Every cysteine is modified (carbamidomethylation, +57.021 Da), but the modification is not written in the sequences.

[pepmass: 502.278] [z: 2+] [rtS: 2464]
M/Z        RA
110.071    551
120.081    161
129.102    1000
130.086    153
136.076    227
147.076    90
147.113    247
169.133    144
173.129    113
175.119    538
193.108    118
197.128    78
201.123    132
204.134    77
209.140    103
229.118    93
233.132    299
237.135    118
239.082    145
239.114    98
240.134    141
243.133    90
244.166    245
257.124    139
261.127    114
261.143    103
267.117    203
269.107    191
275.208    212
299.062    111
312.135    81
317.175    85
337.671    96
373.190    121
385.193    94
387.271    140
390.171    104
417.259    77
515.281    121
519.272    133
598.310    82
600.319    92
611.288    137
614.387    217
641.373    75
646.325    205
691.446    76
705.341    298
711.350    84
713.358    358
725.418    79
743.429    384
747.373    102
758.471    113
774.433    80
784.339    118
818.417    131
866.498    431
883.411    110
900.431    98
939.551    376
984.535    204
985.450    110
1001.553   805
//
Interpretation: M(ox)LEIEKPK
Est. probability: 95%
PTMs: oxidation on M1
Calculated mass: 1002.5420 Da
Intensity explained: 25%
Bond coverage: 4 of 7
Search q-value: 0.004
Assigned peaks: 129.102: y1-H2O, 743.429: y6, 233.132: a2, 147.113: y1, 244.166: y2, 614.387: y5, 130.086: y1-NH3, 261.127: b2, 390.171: b3, 725.418: y6-H2O, 197.128: b2-CH4SO

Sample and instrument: Enzyme used for proteolysis: trypsin. Source instrument: Orbitrap Exploris 480.